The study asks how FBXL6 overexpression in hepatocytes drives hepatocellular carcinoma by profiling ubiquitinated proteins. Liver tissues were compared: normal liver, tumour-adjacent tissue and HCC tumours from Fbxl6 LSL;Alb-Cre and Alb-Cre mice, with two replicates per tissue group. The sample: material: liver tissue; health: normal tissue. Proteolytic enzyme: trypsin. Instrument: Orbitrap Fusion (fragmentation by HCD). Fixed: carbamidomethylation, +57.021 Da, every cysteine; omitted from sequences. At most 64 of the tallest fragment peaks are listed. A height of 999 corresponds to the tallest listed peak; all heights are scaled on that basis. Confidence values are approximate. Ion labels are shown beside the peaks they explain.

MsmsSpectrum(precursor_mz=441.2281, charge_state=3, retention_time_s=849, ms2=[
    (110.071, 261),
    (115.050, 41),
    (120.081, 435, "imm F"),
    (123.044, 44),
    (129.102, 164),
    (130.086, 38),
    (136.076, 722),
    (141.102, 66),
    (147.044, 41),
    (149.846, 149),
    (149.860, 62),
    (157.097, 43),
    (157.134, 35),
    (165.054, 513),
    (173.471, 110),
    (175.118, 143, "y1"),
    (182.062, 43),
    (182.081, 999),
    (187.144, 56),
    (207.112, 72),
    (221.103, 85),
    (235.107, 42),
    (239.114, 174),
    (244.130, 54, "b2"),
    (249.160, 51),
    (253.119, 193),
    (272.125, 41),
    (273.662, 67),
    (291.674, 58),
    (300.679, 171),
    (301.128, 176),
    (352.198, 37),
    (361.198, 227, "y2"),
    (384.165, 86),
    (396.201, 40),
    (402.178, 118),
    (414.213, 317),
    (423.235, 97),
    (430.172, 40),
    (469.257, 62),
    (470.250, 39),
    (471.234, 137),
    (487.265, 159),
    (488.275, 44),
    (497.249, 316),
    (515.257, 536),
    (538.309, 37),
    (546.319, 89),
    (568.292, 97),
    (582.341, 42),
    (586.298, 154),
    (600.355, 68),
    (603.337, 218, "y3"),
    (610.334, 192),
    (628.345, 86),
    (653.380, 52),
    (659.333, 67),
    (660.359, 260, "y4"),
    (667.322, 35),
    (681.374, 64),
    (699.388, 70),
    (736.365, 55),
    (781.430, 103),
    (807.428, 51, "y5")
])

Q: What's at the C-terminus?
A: Arginine, R.

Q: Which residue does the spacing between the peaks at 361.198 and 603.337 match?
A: Gap 242.139: lysine (K) with a diglycine remnant of ubiquitin, residue mass 242.138.

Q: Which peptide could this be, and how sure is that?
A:
  KDGVDFGK(+114.04)WR (prob. 0.99)

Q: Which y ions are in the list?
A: y1, y2, y3, y4 and y5.

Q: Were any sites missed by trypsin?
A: Yes, 1: after K1.